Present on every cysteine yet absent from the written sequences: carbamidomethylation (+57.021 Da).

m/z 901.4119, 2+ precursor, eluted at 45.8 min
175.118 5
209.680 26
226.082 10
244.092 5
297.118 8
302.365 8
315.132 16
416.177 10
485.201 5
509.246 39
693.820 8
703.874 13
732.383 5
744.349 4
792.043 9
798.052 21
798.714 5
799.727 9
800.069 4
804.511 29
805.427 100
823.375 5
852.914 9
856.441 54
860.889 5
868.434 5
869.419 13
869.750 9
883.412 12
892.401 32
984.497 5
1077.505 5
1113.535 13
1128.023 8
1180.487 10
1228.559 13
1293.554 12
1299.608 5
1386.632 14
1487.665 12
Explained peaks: [(175.12, "y1"), (509.25, "y4"), (856.44, "y7"), (984.50, "y8"), (1113.54, "y9"), (1228.56, "y10"), (1299.61, "y11"), (1386.63, "y12"), (693.82, "y12^2+"), (1487.67, "y13"), (744.35, "y13^2+"), (823.38, "y15^2+"), (244.09, "b2"), (315.13, "b3"), (416.18, "b4"), (1180.49, "b11"), (1293.55, "b12"), (226.08, "b2-H2O"), (297.12, "b3-H2O"), (485.20, "b5-H2O"), (892.40, "parent-H2O^2+")]
First choice: (ac)-NSATSADEQPHIGNYR
How sure: very high, 99%
Monoisotopic mass: 1800.8027 Da
Matched intensity: 49%
Residues the ladder does not order: P10-H11, G13-Y15

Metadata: Sample source (organism): Homo sapiens. Experimental condition: material: cultured breast cancer cells. Proteins were digested with trypsin. Which fragmentation method? HCD.